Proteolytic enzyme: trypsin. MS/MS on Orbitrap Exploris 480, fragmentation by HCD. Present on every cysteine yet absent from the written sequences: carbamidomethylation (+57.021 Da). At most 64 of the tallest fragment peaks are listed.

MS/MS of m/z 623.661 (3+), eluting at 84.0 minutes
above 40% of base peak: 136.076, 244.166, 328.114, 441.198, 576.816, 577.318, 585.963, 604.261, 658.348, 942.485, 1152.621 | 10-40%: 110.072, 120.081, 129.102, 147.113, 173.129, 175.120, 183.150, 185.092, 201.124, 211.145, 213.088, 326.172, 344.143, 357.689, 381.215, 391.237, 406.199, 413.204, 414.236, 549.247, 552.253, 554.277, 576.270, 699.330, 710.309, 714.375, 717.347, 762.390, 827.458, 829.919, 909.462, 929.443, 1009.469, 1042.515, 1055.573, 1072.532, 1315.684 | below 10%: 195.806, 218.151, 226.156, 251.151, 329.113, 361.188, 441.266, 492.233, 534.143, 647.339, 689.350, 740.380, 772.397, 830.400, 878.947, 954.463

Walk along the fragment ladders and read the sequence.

The precursor appears at m/z 623.661 with charge 3+; its neutral mass is 1867.961 Da.

y-ion series, C-terminus onward, starting at 19.018 (water plus a proton):
y1 147.113: +128.095 = K
y2 244.166: +97.053 = P
y3 391.237: +147.071 = F
y4 577.318: +186.081 = W
y5 714.375: +137.057 = H
y6 827.458: +113.083 = L/I
y7 942.485: +115.027 = D
y8 1055.573: +113.088 = L/I
y9 1152.621: +97.048 = P
y10 1315.684: +163.063 = Y
MH+ - last y ion: 553.28 = a gap (residues unknown)

b ladder, starting at 1.007 for a proton, read from the N-terminus:
b2 211.145: +210.138 = maybe L/I + P; order not shown
b3 326.172: +115.027 = D
b4 441.198: +115.026 = D
b5 554.277: +113.079 = L/I
b6 717.347: +163.070 = Y
b? 1042.515: +325.168 = a gap (residues unknown)

Together the steps give {210.138}DDLYPLDLHWFPK, with each open stretch written as its mass. L stands for leucine or isoleucine, which have the same mass.

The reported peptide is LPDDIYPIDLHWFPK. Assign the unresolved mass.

LP accounts for the 210.138 gap (calc. 210.137).
Peptide mass: 1867.951 Da (calculated).

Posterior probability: 0.98
Fragment assignments: {"147.113": "y1+", "244.166": "y2+", "391.237": "y3+", "577.318": "y4+", "714.375": "y5+", "357.689": "y5++", "827.458": "y6+", "414.236": "y6++", "942.485": "y7+", "1055.573": "y8+", "1152.621": "y9+", "576.816": "y9++", "1315.684": "y10+", "658.348": "y10++", "772.397": "y12++", "829.919": "y13++", "585.963": "y14+++", "211.145": "b2+", "326.172": "b3+", "441.198": "b4+", "554.277": "b5+", "717.347": "b6+", "1042.515": "b9+", "129.102": "y1-H2O+", "226.156": "y2-H2O+", "699.330": "b6-H2O+", "909.462": "b8-H2O+", "183.150": "a2+", "413.204": "a4+", "689.350": "a6+", "185.092": "int PD-CO", "213.088": "int PD", "251.151": "int LH", "328.114": "int PDD", "344.143": "int DDI", "604.261": "int PDDIY", "762.390": "int PIDLHW", "110.072": "imm H", "120.081": "imm F", "136.076": "imm Y"}